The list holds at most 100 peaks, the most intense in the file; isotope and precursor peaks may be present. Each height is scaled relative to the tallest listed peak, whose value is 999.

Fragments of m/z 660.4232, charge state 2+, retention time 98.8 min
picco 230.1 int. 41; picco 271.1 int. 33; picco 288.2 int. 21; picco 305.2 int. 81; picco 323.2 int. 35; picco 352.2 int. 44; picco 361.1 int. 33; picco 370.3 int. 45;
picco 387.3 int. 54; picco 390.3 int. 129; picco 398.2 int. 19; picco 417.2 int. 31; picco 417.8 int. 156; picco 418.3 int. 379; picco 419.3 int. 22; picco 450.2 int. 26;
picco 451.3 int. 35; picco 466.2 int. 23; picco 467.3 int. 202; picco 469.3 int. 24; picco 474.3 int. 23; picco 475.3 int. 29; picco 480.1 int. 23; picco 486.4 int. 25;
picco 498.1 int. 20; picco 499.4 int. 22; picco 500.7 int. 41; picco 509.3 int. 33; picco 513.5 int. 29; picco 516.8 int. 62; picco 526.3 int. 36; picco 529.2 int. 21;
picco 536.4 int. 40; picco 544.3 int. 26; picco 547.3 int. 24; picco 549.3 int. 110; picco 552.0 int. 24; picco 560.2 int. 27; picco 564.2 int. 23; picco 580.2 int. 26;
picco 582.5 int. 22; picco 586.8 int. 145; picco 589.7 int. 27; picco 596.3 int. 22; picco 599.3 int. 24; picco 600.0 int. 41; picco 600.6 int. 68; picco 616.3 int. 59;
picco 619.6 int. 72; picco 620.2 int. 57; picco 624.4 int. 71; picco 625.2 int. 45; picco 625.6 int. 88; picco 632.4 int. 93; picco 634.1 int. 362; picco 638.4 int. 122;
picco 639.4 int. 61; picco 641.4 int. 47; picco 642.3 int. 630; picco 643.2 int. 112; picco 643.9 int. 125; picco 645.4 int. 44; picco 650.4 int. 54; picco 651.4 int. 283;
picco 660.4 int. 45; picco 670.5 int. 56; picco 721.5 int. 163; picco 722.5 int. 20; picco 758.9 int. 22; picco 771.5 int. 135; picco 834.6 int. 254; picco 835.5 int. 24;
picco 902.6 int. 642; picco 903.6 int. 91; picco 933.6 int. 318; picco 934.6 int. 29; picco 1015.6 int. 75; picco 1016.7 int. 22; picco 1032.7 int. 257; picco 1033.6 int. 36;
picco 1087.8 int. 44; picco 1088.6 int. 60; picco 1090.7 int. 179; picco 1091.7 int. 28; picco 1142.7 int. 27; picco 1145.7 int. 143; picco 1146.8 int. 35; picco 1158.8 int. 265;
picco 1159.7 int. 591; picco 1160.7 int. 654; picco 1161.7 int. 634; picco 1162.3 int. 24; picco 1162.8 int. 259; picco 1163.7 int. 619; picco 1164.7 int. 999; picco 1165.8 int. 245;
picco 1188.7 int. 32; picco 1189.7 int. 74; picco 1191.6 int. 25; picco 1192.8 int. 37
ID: [+304.2071]-IMTALVVLR (99%)
Molecular formula: C54[13C]7H111N13[15N]2O14S; Precursor mass error: -1.0 ppm; Bonds covered: 8 of 8; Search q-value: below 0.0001; Source protein: D-alanyl-D-alanine carboxypeptidase (KY5_7512, A0A291QL29); Position in protein: 133-141; Measured neutral mass: 1318.832 Da; Stretches of unproven order: none
Peak labels: 288.2 [y2] | 387.3 [y3] | 486.4 [y4] | 670.5 [y6] | 771.5 [y7] | 902.6 [y8] | 418.3 [b1] | 549.3 [b2] | 650.4 [b3] | 721.5 [b4] | 834.6 [b5] | 933.6 [b6] | 1032.7 [b7] | 1145.7 [b8] | 370.3 [y3-NH3] | 582.5 [y5-NH3] | 632.4 [b3-H2O] | 390.3 [a1] | 651.4 [parent-H2O^2] | 419.3 [b1 isotope] | 722.5 [b4 isotope] | 835.5 [b5 isotope] | 903.6 [y8 isotope] | 934.6 [b6 isotope] | 1033.6 [b7 isotope] | 1146.8 [b8 isotope]

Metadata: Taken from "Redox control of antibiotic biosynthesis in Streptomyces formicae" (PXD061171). The biological material was derived from Streptomyces formicae. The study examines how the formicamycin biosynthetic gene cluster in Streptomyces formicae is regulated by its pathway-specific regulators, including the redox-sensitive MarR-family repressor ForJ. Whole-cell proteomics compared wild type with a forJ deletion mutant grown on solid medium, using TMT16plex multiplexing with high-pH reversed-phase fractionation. Proteolytic enzyme: trypsin. Spectra from Orbitrap Eclipse, fragmentation method CID. Fragment m/z values are accurate only to about 0.5.